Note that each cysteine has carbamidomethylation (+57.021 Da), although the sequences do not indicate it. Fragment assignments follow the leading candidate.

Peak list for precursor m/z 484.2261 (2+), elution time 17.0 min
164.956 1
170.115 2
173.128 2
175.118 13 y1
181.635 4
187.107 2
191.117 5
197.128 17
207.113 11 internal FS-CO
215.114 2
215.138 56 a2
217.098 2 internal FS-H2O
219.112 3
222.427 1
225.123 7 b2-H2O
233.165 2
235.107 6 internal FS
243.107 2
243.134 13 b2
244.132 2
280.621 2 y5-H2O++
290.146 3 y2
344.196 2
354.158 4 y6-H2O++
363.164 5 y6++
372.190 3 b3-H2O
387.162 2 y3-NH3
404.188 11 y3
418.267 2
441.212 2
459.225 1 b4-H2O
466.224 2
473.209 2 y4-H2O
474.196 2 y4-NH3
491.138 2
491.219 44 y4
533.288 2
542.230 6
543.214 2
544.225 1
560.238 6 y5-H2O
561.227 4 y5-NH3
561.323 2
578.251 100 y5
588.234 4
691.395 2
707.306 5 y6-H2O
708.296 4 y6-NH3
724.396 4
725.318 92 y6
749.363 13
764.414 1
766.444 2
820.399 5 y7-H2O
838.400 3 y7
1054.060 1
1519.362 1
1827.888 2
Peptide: ELFSSNDR
Chance of being right: 0.99
Modifications: none; Chemical formula: C40H62N12O16; Calculated mass: 966.4407 Da; Mass error: -3.1 ppm; Backbone bonds with an ion: 7 of 7; From protein: NADPH--cytochrome P450 reductase (NCP1, P16603); Protein positions: 278-285; Organism: Saccharomyces cerevisiae; Measured neutral mass: 966.438 Da

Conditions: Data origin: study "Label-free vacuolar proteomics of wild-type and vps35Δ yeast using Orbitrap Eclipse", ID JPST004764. Sample: Saccharomyces cerevisiae. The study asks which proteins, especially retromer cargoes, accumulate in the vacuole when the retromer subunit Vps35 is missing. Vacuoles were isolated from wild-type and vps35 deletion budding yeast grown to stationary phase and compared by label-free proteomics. Recorded for this sample: strain: BY4741; material: isolated vacuoles; genotype: vps35 deletion; time: stationary phase. enzyme=trypsin. Which instrument and fragmentation? Orbitrap Eclipse and HCD.